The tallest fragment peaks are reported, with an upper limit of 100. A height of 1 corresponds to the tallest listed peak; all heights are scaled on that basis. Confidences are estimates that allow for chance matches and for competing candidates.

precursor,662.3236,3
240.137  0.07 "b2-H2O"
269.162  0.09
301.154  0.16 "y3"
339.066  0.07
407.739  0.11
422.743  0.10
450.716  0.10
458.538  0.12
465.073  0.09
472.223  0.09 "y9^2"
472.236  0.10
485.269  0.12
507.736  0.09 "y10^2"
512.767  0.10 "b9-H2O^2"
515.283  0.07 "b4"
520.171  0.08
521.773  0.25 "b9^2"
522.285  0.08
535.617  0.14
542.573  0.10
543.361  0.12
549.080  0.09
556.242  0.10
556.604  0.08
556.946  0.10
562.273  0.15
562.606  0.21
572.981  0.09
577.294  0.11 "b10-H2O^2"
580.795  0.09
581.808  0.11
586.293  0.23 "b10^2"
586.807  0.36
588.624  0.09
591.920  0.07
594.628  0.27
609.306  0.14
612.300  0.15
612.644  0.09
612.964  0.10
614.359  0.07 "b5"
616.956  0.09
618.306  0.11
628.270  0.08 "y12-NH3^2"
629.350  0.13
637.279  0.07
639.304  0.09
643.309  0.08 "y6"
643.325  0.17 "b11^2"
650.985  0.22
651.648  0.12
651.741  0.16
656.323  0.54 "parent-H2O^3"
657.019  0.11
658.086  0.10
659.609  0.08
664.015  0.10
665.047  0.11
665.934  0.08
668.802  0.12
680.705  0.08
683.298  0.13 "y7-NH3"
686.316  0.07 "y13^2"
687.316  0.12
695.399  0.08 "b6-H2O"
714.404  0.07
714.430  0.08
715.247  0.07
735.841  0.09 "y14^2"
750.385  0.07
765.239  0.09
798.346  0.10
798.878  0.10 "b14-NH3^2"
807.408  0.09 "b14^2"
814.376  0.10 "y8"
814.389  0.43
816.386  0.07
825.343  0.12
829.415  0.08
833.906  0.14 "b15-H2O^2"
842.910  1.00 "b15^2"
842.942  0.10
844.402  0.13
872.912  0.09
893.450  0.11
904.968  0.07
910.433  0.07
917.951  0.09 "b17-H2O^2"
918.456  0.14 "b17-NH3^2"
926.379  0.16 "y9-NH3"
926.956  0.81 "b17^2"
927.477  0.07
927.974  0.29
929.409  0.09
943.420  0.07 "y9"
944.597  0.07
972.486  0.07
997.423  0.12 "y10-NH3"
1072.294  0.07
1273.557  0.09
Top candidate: EKKEVVEEAENGRDAPAN
Conf.: 0.99
Other candidates: none
Mods: none | Elemental formula: C81H133N25O33 | Calculated monoisotopic mass: 1983.9498 Da | Bond coverage: 10 of 17 | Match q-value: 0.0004 | Protein: Prothymosin alpha (Ptma, P26350)

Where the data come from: The analysed material came from Mus musculus. The sample: material: liver; extract: endogenous peptide extract. Was there a digestion step? No, the peptides were measured without protease treatment. Analysis was carried out on timsTOF HT.